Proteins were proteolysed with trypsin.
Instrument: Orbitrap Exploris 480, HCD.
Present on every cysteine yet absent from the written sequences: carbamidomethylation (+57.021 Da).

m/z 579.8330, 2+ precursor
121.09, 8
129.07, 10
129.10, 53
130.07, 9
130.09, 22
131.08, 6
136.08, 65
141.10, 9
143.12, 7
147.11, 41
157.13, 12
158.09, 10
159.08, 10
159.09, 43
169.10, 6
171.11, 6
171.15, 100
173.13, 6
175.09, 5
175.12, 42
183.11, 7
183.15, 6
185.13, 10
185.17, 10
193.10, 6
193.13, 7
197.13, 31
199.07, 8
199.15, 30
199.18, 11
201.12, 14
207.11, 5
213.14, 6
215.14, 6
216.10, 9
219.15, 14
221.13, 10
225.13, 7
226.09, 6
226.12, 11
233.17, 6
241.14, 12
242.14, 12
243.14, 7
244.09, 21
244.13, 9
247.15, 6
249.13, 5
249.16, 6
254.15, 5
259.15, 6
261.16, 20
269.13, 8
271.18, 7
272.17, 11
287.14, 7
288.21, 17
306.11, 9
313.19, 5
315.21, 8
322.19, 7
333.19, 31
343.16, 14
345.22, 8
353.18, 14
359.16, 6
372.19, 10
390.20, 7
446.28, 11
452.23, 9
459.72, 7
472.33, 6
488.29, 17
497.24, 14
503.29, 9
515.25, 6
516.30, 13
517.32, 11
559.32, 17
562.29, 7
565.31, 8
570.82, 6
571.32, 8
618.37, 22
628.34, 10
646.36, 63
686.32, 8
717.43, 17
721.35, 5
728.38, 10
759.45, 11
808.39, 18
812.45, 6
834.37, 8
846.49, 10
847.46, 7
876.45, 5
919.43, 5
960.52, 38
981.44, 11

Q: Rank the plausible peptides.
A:
1. VVNEVTALWK | confident, 99%

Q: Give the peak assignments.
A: 129.10 (y1-H2O) | 130.09 (y1-NH3) | 147.11 (y1) | 159.09 (imm. W) | 171.15 (a2) | 199.15 (b2) | 313.19 (b3) | 333.19 (y2) | 343.16 (internal VNE) | 446.28 (y3) | 517.32 (y4) | 571.32 (precursor-NH3²⁺) | 618.37 (y5) | 717.43 (y6) | 846.49 (y7) | 960.52 (y8)

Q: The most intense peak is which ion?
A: m/z: 171.15 | Ion: a2 | Description: the first 2 residues (VV), charge 1+, minus CO

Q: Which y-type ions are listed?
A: y1, y2, y3, y4, y5, y6, y7 and y8.

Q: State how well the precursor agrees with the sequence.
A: Calculated m/z 579.8295 implies an error of +6.0 ppm.

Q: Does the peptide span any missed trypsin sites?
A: The peptide contains none.